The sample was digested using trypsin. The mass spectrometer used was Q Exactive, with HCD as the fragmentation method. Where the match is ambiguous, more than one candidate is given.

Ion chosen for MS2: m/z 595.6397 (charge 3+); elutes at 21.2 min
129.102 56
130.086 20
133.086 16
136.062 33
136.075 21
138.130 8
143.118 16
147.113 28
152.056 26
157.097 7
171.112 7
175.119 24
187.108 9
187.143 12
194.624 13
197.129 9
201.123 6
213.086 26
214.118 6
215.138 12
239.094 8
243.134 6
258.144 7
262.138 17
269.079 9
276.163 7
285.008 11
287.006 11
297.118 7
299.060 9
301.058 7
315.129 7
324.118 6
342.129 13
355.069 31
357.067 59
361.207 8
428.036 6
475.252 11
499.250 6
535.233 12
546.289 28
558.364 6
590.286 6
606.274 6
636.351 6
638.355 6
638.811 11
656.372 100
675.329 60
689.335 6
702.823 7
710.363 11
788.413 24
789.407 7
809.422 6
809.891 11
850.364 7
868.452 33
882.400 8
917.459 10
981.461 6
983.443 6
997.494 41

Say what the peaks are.
129.102 -> y1-H2O; 130.086 -> y1-NH3; 147.113 -> y1; 262.138 -> y2; 297.118 -> int(EAN-H2O); 315.129 -> int(EAN); 324.118 -> int(PDE-H2O); 342.129 -> int(PDE); 361.207 -> y3; 475.252 -> y4; 499.250 -> b9++; 546.289 -> y5; 638.355 -> b6-H2O; 656.372 -> b6; 675.329 -> y6; 788.413 -> y7; 868.452 -> b8; 917.459 -> y8; 997.494 -> b9

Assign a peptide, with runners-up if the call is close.
IRLTGDPDEIEANVDK (0.99)

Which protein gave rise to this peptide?
Alkylphosphonate utilization operon protein PhnA (CCNA_03100, A0A0H3CBE6), residues 44 to 59.

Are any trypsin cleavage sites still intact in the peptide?
After R2; 1 in total.